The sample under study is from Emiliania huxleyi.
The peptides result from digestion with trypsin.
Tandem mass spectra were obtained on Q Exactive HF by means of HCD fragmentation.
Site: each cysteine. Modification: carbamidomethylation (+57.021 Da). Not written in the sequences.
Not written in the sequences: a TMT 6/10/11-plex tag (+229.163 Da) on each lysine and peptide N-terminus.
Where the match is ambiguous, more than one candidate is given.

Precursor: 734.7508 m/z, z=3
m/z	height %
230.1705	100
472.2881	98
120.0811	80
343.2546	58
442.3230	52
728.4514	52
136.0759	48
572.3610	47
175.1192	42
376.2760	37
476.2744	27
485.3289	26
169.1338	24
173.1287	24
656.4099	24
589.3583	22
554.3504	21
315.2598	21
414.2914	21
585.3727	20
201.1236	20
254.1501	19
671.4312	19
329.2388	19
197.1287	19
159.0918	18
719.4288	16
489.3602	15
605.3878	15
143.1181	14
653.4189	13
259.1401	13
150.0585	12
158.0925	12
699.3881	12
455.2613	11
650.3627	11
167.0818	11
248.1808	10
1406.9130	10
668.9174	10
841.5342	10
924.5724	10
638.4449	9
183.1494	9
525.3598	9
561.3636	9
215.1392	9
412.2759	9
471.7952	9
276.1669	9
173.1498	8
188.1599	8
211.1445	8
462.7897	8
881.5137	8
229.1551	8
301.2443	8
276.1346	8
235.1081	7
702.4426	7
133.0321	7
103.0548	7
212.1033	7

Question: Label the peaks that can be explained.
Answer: 175.1192 [y1], 276.1669 [y2], 472.2881 [y4], 585.3727 [y5], 656.4099 [y6], 343.2546 [b1], 414.2914 [b2], 485.3289 [b3], 572.3610 [b4], 671.4312 [b5], 728.4514 [b6], 841.5342 [b7], 158.0925 [y1-NH3], 259.1401 [y2-NH3], 455.2613 [y4-NH3], 554.3504 [b4-H2O], 653.4189 [b5-H2O], 924.5724 [b8-H2O], 315.2598 [a1], 169.1338 [int. PV-CO], 173.1287 [int. TV-CO], 183.1494 [int. LP-CO], 197.1287 [int. PV], 201.1236 [int. TV], 211.1445 [int. LP], 215.1392 [int. LT], 276.1346 [int. FQ], 120.0811 [imm(F)], 230.1705 [intact tag]

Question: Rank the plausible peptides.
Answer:
  IAASVGLTVDDFQALPVTR | 99%

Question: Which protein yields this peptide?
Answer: Uncharacterized protein (EHUX00137_LOCUS42313, A0A7S3X3X5), residues 184 to 202 (other genes whose proteins hold it: 1).

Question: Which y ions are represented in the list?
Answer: y1, y2, y4, y5 and y6.